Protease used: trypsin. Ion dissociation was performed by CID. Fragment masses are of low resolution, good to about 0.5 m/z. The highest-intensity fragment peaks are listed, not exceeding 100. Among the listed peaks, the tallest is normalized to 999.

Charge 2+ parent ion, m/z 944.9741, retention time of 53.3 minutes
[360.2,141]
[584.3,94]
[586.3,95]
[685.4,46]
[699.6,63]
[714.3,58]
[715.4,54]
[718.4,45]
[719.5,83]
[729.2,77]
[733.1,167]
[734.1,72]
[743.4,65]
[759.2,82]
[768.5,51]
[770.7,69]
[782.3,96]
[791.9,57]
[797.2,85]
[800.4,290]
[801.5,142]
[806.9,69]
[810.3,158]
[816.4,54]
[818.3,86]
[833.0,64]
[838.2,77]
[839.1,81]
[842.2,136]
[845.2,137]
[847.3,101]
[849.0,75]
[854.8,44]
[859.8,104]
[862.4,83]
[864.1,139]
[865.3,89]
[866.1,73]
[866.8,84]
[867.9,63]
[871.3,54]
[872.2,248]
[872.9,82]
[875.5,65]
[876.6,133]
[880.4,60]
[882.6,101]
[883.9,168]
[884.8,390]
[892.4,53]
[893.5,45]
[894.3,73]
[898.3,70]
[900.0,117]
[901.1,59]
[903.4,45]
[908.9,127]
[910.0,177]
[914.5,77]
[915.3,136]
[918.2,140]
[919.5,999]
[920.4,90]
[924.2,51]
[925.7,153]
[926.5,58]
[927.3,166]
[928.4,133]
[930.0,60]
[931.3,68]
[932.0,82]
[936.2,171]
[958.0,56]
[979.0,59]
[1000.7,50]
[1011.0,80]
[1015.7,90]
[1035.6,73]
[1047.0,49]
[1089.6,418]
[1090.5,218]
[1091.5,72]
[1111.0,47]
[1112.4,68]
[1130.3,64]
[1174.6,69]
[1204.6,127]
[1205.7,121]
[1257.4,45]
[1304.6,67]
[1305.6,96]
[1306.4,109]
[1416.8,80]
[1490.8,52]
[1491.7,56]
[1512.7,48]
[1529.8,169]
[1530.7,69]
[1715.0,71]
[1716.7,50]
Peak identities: y3 +GQR (360.2); y5 +LL (586.3); y6 +Q (714.3); y9 +PDY (1089.6); y10 +D (1204.6); y11 +T (1305.6); y13 +GQ (1490.8); y14^2+ +E (810.3); b5 (584.3); b6 +T (685.4); b7 +D (800.4); b13 (1529.8); b7-H2O (782.3); b8-NH3 (880.4); b13-NH3 (1512.7); parent-H2O^2+ (936.2); b7 M+1 (801.5); y9 M+1 (1090.5); y10 M+1 (1205.7); y13 M+1 (1491.7); b13 M+1 (1530.7)
Matches:
1. (cam)-VIEGQTDPDYQLLGQR	fairly confident
Modified residues: carbamidomethylation on the N-terminus
Elemental formula: C81H129N23O29
Calculated mass: 1887.9327 Da
Bonds covered: 8 of 15
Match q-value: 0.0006
Order not shown by the fragments: V1-I2, G4-Q5, P8-Y10, G14-R16